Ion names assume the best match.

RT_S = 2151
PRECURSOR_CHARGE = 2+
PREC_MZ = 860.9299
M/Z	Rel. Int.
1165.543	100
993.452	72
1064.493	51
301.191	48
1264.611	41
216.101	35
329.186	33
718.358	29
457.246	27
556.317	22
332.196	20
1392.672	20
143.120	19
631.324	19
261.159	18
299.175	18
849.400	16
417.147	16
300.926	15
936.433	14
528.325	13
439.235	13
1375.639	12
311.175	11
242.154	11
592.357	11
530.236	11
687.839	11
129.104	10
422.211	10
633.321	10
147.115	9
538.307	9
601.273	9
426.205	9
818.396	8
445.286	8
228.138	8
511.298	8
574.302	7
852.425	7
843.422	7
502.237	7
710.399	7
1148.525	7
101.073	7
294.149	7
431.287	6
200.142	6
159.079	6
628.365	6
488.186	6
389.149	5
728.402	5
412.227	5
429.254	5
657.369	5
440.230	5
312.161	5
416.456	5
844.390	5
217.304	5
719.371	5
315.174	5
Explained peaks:
1165.543,y12
993.452,y10
1064.493,y11
301.191,a4
1264.611,y13
216.101,b3
329.186,b4
718.358,y7
457.246,b5
556.317,b6
1392.672,y14
631.324,y6
299.175,internal-GIQ
849.400,y8
936.433,y9
439.235,b5-H2O
1375.639,y14-NH3
311.175,b4-H2O
242.154,internal-IQ
687.839,y14-H2O++
129.104,y1-H2O
147.115,y1
538.307,b6-H2O
228.138,internal-QV
574.302,y5
710.399,b8-H2O
1148.525,y12-NH3
101.073,immonium Q
200.142,internal-QV-CO
159.079,b2
728.402,b8
429.254,a5
657.369,b7
Matches:
  SAGIQVTAGSMSGGNQQK: 0.99
PTMs: none; Molecular formula: C68H117N23O27S; Bond coverage: 13 of 17; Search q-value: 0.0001; Measured neutral mass: 1719.845 Da; Residues the ladder does not order: S1-A2, G14-Q17

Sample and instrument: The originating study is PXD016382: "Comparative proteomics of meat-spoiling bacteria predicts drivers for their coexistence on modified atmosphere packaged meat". Sample details: material: bacterial cells; medium: meat simulation medium; time: exponential growth phase. Digestion: trypsin. Measured on Q Exactive HF-X (HCD).